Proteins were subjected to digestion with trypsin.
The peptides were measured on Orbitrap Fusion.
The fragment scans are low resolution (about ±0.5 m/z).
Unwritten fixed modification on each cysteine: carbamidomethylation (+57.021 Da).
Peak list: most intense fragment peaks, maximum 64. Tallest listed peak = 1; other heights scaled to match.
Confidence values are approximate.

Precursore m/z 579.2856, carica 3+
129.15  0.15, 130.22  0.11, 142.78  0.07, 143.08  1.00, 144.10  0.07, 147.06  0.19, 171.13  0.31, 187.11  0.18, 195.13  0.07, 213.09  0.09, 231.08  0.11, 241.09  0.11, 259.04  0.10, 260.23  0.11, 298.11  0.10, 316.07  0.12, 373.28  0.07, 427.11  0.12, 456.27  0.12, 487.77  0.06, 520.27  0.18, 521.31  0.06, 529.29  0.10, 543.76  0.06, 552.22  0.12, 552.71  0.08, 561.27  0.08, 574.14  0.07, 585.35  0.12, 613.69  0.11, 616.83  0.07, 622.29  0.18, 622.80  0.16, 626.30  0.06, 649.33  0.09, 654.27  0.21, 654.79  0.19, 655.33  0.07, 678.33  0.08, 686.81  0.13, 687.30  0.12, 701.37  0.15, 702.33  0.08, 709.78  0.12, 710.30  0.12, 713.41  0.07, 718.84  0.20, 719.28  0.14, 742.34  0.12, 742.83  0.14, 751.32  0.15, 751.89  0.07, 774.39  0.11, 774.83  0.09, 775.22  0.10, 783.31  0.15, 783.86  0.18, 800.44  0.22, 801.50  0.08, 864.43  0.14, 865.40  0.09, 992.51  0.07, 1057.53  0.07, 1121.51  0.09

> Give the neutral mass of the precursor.
Evaluating 3 × (m/z − 1.00728) gives 1734.835 Da.

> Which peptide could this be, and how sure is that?
GLEEGEEQSKEM(+15.99)LIK - 99%

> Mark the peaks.
129.15,y1-H2O
143.08,a2
147.06,y1
171.13,b2
187.11,y3++
260.23,y2
373.28,y3
487.77,y8-H2O++
520.27,y4
521.31,y4 13C
561.27,y9++
616.83,y10-H2O++
626.30,y10++
649.33,y5
654.27,y11++
718.84,y12++
783.86,y13++
864.43,y7
865.40,y7 13C
992.51,y8
1121.51,y9